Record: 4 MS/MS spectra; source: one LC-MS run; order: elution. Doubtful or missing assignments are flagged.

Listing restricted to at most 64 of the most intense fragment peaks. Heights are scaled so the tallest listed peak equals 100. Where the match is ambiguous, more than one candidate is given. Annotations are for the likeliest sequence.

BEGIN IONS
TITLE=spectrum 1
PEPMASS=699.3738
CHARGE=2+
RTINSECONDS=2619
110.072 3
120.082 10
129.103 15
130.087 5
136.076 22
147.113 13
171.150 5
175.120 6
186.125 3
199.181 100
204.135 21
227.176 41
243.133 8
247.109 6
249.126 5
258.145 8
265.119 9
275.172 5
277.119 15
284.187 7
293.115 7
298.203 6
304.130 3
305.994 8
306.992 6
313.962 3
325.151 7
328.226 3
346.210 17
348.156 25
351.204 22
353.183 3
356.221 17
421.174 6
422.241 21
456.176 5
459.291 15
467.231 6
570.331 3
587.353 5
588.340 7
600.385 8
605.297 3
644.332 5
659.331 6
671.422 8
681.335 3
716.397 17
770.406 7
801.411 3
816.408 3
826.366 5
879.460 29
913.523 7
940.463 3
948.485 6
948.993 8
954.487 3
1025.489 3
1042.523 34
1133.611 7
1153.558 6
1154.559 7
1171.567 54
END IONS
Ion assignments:
y1: 147.113
y2: 275.172
y3: 346.210
y4: 459.291
y5: 587.353
y6: 716.397
y7: 879.460
y8: 1042.523
y9: 1171.567
b2: 227.176
b3: 356.221
y1-H2O: 129.103
y1-NH3: 130.087
y2-NH3: 258.145
y5-NH3: 570.331
y8-NH3: 1025.489
y9-H2O: 1153.558
a2: 199.181
a3: 328.226
int. IE: 243.133
int. EY-CO: 265.119
int. EY: 293.115
int. YQ[+0.9840]Q: 421.174
int. EYY: 456.176
Y immonium: 136.076
y9-H2O isotope: 1154.559
Proposed peptide: LIEYYQ[+0.9840]QLAQK
ID confidence: moderate, 75%
Not ruled out: LIEYYQQ[+0.9840]LAQK (very weak, 20%)
The peaks do not settle the modification site.

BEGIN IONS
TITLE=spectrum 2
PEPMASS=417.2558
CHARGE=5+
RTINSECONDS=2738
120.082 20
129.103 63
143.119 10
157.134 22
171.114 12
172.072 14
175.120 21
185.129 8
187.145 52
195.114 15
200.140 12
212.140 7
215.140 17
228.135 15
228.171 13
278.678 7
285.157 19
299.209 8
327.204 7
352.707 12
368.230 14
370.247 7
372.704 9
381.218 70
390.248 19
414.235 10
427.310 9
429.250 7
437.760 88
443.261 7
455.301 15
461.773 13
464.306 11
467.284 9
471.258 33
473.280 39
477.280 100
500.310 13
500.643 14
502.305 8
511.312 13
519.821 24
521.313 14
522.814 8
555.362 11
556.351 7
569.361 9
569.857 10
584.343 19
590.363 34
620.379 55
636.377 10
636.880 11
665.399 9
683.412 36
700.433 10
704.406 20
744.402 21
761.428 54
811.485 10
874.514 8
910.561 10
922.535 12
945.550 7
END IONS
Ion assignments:
y1: 175.120
y3: 390.248
y4: 477.280
y5: 590.363
y6: 704.406
y6++: 352.707
y7: 761.428
y7++: 381.218
y8: 874.514
y8++: 437.760
y9: 945.550
y9++: 473.280
y10++: 522.814
y12++: 636.377
y13+++: 467.284
y14+++: 500.310
b2: 228.171
b3: 299.209
b4: 414.235
b5: 471.258
b6: 584.343
b7: 683.412
b10++: 519.821
b11++: 569.361
y7-NH3: 744.402
y7-NH3++: 372.704
y8-NH3++: 429.250
b7-H2O: 665.399
b10-NH3++: 511.312
a5: 443.261
a6: 556.351
int. VA-CO: 143.119
int. AL-CO: 157.134
int. VA: 171.114
int. GN: 172.072
int. AL: 185.129
int. VQ-CO: 200.140
int. VQ: 228.135
int. LGN: 285.157
int. VQV: 327.204
int. VKVQ: 455.301
y14+++ isotope: 500.643
b11++ isotope: 569.857
y12++ isotope: 636.880
Proposed peptide: KVADGLVKVQVALGNISSKR
ID confidence: very strong, 99%

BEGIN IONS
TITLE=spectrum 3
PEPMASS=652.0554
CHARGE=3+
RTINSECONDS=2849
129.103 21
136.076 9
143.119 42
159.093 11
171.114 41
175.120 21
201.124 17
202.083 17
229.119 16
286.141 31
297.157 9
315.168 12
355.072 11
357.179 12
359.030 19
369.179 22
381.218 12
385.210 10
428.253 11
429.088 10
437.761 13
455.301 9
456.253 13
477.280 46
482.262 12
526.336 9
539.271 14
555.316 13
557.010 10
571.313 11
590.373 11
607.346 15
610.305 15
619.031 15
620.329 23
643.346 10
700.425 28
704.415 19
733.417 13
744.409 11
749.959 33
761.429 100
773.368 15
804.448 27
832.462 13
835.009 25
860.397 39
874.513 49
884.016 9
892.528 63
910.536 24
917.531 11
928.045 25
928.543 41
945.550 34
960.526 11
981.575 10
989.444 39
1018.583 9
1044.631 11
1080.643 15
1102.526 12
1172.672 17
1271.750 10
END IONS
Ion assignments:
y1: 175.120
y4: 477.280
y6: 704.415
y7: 761.429
y7++: 381.218
y8: 874.513
y8++: 437.761
y9: 945.550
y10: 1044.631
y11: 1172.672
y12: 1271.750
y13++: 700.425
y14++: 749.959
y16++: 835.009
y16+++: 557.010
y17++: 892.528
y18++: 928.045
y18+++: 619.031
b2: 171.114
b3: 286.141
b6: 555.316
b9: 910.536
b11: 1080.643
y7-NH3: 744.409
y17-NH3++: 884.016
a2: 143.119
int. IS: 201.124
int. NIS-H2O: 297.157
int. NIS: 315.168
int. ADGL: 357.179
int. DGLV: 385.210
int. VKVQ: 455.301
y18++ isotope: 928.543
Proposed peptide: VADGLVKVQVALGNISSKR
ID confidence: very strong, 99%

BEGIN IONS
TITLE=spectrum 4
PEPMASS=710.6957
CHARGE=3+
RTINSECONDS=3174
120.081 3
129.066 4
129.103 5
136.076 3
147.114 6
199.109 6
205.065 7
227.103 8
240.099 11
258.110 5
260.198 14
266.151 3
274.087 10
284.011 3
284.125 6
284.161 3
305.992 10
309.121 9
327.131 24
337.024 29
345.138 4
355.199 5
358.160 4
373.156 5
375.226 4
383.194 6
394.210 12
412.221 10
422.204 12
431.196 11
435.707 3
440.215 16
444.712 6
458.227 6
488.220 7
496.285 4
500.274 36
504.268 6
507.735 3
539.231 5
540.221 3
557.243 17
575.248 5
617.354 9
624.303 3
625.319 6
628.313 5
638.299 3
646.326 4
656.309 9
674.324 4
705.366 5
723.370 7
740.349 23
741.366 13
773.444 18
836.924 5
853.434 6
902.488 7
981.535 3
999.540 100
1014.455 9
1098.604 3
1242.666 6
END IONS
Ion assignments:
y1: 147.114
y2: 260.198
y3: 375.226
y4: 504.268
y5: 617.354
y7: 773.444
y8: 902.488
y9: 999.540
y9++: 500.274
y10: 1098.604
y12: 1242.666
y16++: 836.924
b2: 258.110
b3: 345.138
b4: 458.227
y1-H2O: 129.103
y9-H2O: 981.535
b2-H2O: 240.099
b3-H2O: 327.131
b4-H2O: 440.215
b6-H2O: 624.303
b7-H2O: 723.370
b10-H2O: 1014.455
int. PE-CO: 199.109
int. M[+15.9949]G: 205.065
int. PE: 227.103
int. PSV-H2O: 266.151
int. PEG: 284.125
int. PSV: 284.161
int. LED: 358.160
int. VPEG: 383.194
int. PSVM[+15.9949]: 431.196
int. PSVM[+15.9949]G: 488.220
int. PSVM[+15.9949]GS: 575.248
int. PEGVLE: 625.319
Proposed peptide: EQSLPSVM[+15.9949]GSVPEGVLEDIK
ID confidence: very strong, 99%

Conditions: Organism of origin: Homo sapiens. Proteins were proteolysed with trypsin. Fragmentation by HCD.